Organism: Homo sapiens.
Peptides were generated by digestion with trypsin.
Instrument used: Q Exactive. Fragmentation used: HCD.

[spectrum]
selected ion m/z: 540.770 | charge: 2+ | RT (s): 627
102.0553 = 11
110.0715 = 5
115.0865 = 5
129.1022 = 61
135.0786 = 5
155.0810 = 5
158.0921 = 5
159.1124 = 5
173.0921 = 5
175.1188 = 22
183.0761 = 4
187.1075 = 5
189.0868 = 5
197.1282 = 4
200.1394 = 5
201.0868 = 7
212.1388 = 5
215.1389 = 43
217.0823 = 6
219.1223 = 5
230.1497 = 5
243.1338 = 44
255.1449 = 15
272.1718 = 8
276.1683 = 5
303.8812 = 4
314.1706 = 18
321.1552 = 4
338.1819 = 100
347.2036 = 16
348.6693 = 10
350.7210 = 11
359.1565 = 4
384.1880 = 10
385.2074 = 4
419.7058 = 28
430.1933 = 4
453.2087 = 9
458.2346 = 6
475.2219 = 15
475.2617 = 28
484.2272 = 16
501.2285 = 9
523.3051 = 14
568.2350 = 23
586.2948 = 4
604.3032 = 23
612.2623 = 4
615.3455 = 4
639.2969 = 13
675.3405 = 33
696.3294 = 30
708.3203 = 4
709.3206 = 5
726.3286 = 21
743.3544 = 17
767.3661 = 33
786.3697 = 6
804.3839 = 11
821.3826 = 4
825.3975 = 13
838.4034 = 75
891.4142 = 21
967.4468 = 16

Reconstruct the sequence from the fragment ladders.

Precursor at m/z 540.770 and 2+, hence neutral mass 1079.525 Da.

y fragments, read from the C-terminus, starting with one water and one proton (19.018):
y1 175.1188: +156.1010 = R
y2 338.1819: +163.0631 = Y
y3 453.2087: +115.0268 = D
y4 568.2350: +115.0263 = D
y5 696.3294: +128.0944 = K
y6 767.3661: +71.0367 = A
y7 838.4034: +71.0373 = A
y8 967.4468: +129.0434 = E
Step from the last y ion to MH+: 113.09 = L/I

In the b series, reading runs from the N-terminus and begins at a proton (1.007):
b2 243.1338: +242.1265 = possibly E + L/I, or K + N
b3 314.1706: +71.0368 = A
b4 385.2074: +71.0368 = A
b? 743.3544: +358.1470 = a gap (residues unknown)
Last b -> MH+ - H2O (whole peptide): 319.17 = possibly R + Y

LEAAKDDYR, calculated mass 1079.525 Da, is the peptide that was matched. Caveat: nothing in these steps tells L from I.

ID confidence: near certain
Interpreted peaks: 102.0553 is Imm-E; 158.0921 is y1-17; 173.0921 is int EA-28; 175.1188 is y1; 183.0761 is int EA-18; 200.1394 is int AK; 201.0868 is int EA; 215.1389 is a2; 243.1338 is b2; 314.1706 is b3; 321.1552 is y2-17; 338.1819 is y2; 348.6693 is y5^2; 359.1565 is int KDD; 384.1880 is y6^2; 385.2074 is b4; 419.7058 is y7^2; 430.1933 is int AKDD; 453.2087 is y3; 475.2219 is y8-18^2; 484.2272 is y8^2; 568.2350 is y4; 696.3294 is y5; 726.3286 is b7-17; 743.3544 is b7; 767.3661 is y6; 821.3826 is y7-17; 838.4034 is y7; 967.4468 is y8